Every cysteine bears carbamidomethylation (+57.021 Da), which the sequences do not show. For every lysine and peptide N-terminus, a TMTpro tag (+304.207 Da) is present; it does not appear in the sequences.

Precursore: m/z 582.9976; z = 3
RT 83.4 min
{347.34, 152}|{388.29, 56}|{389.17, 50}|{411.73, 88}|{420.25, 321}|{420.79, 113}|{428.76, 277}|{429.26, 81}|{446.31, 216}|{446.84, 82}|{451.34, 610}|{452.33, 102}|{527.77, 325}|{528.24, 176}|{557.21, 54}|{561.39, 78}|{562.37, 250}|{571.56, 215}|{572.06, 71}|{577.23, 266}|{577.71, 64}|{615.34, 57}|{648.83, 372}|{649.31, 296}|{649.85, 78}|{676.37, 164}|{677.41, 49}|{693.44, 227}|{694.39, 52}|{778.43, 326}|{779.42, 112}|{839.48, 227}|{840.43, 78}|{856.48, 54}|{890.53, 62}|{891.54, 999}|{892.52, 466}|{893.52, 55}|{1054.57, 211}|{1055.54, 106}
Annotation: 891.54 b4, 451.34 y1, 892.52 b4 M+1, 778.43 b3, 527.77 b5(2+), 649.31 b7(2+), 428.76 y4(2+), 577.23 precursor-H2O(3+), 562.37 y2-NH3, 693.44 y3, 839.48 y4-NH3, 446.31 b4(2+), 1054.57 b5, 676.37 y3-NH3, 347.34 y3(2+), 779.42 b3 M+1, 1055.54 b5 M+1, 561.39 y2-H2O, 840.43 y4-NH3 M+1, 615.34 b2, 856.48 y4, 694.39 y3 M+1, 677.41 y3-NH3 M+1
Likeliest peptide: FYYIYNQK, probability 0.99
Formula: C73[13C]14H125N13[15N]4O20; Share of listed intensity explained: 73%; Cleavages seen: 5 of 7; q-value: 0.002; Measured neutral mass: 1745.971 Da; Residues the ladder does not order: F1-Y2, N6-Q7

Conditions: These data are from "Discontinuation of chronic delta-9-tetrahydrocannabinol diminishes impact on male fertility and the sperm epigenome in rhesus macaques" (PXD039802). The biological source of the sample is Macaca mulatta. Experimental condition: run type: fraction series; material: seminal fluid; mixed conditions: pre-THC, moderate THC, heavy THC and post-discontinuation samples plus pooled reference. Cleavage enzyme: trypsin. Run on Orbitrap Fusion. MS2 resolution: low (0.5 m/z tolerance).